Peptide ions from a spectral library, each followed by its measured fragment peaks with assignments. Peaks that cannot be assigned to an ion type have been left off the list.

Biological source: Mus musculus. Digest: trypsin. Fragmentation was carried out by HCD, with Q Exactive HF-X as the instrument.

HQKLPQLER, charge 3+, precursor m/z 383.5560
642.357:60 "y5+"
545.305:21 "y4+"
497.298:10 "y8-H2O++"
489.296:19 "b4-H2O+"
417.245:37 "y3+"
394.219:11 "b3+"
377.880:11 "p-NH3+++"
321.682:54 "y5++"
304.162:15 "y2+"
266.125:28 "b2+"
254.155:19 "b4++"
175.119:71 "y1+"
110.072:100 "imm. H"
102.056:29 "imm. E"
101.071:10 "imm. Q"
How sure: 0.99

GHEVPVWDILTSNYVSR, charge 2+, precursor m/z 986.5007
1648.883:5 "y14+"
1549.803:66 "y13+"
1452.744:3 "y12+"
1353.686:8 "y11+"
1167.608:9 "y10+"
1052.575:10 "y9+"
1033.527:3 "b9+"
977.505:4 "p-H2O++"
939.507:8 "y8+"
920.435:3 "b8+"
826.415:6 "y7+"
806.408:4 "b14++"
725.370:4 "y6+"
619.325:3 "b6+"
423.200:64 "b4+"
405.191:3 "b4-H2O+"
395.205:15 "a4+"
324.130:100 "b3+"
306.122:5 "b3-H2O+"
215.140:3 "int(LT)"
197.129:3 "int(VP)"
195.088:34 "b2+"
175.120:6 "y1+"
169.134:4 "int(VP-CO)"
167.093:4 "a2+"
136.076:5 "imm. Y"
110.072:8 "imm. H"
How sure: 0.99